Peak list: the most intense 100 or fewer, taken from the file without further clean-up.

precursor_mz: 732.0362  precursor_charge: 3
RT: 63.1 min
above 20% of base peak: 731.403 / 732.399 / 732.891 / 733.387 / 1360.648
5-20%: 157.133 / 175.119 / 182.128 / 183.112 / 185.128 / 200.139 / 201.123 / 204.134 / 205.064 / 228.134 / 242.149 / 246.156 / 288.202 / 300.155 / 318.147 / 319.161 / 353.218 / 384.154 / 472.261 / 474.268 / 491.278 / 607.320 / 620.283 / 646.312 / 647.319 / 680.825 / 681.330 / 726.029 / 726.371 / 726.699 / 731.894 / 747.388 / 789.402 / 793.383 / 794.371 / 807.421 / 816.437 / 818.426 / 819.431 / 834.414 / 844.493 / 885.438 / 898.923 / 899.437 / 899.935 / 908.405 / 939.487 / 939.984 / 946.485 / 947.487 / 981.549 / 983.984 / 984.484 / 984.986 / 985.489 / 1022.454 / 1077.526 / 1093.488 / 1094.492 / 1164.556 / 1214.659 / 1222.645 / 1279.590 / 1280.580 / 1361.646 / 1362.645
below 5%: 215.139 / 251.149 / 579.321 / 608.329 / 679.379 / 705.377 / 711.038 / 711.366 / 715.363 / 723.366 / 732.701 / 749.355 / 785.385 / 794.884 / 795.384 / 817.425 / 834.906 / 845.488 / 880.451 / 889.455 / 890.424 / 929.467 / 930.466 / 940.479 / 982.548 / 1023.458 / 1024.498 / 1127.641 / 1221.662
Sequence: QVGLEVAHPGIANDFGDVEAR - 0.99
Elemental formula: C95H148N28O32
Share of listed intensity explained: 34%
Protein match: Innexin (100120333, A0A7M7IUF1)
Residues: 84-104
Organism: Nasonia vitripennis
Residues the ladder does not order: Q1-V2, G3-L4, V6-A7, P9-I11, G16-D17, V18-E19
What each peak is:
ion	m/z
y1+	175.119
a2+	200.139
b2+	228.134
int GIA	242.149
y2+	246.156
int GLE	300.155
y4+	474.268
y6+	646.312
y6+ 13C	647.319
b7-H2O+	679.379
y13++	680.825
y13++ 13C	681.330
p-H2O+++	726.029
p-H2O+++ 13C	726.371
p-H2O+++ 13C2	726.699
y14++	749.355
y7+	793.383
b16-NH3++	794.884
b16-NH3++ 13C	795.384
b8-H2O+	816.437
b8-NH3+	817.425
y16++	834.414
y17-NH3++	890.424
y17++	898.923
y8+	908.405
y19++	983.984
y19++ 13C	984.484
y19++ 13C2	984.986
y19++ 13C3	985.489
y9+	1022.454
y9+ 13C	1023.458
y10+	1093.488
y10+ 13C	1094.492
y13+	1360.648
y13+ 13C	1361.646
y13+ 13C2	1362.645

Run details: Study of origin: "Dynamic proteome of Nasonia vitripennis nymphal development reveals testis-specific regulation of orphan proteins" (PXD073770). organism=Nasonia vitripennis. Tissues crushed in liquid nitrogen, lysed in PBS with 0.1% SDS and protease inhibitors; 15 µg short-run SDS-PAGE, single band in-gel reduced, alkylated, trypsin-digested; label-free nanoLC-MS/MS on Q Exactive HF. The protease used was trypsin. Acquisition instrument: Q Exactive HF.